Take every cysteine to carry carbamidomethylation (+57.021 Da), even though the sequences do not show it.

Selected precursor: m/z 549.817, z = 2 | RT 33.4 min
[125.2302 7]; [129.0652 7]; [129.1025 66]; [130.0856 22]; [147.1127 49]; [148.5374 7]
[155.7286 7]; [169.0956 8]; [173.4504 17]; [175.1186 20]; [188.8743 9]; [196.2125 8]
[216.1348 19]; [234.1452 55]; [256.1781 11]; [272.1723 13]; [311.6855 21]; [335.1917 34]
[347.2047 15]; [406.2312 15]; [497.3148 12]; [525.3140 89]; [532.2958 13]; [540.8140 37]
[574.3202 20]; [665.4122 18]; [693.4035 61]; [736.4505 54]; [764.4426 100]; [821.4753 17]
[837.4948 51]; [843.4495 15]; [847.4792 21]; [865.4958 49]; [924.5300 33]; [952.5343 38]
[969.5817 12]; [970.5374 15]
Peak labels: 147.1127 y1, 234.1452 y2, 335.1917 y3, 406.2312 y4, 574.3202 y6, 843.4495 y9, 256.1781 b2, 525.3140 b5, 311.6855 b6^2+, 693.4035 b7, 347.2047 b7^2+, 764.4426 b8, 865.4958 b9, 952.5343 b10, 129.1025 y1-H2O, 130.0856 y1-NH3, 216.1348 y2-H2O, 924.5300 y10-H2O, 847.4792 b9-H2O, 665.4122 a7, 736.4505 a8, 837.4948 a9, 540.8140 prec-H2O^2+, 169.0956 internal AP
Top hit: RVPTAPAATSK, almost certain
Mods: none | Elemental formula: C47H83N15O15 | Explained intensity: 85% | Backbone bonds with an ion: 7 of 10 | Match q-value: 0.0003 | Protein's organism: Homo sapiens | Order not fixed by the main ion series: R1-V2, P3-A5

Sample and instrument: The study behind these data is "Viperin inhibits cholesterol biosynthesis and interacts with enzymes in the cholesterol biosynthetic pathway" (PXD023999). Origin (species): Homo sapiens. Sample conditions: strain: HEK293T; material: cells; genotype: 3x-FLAG-viperin overexpression; treatment: anti-FLAG pull-down; extract: anti-FLAG immunoprecipitation. The proteins had been digested by trypsin. Instrument and fragmentation method: Orbitrap Fusion, HCD.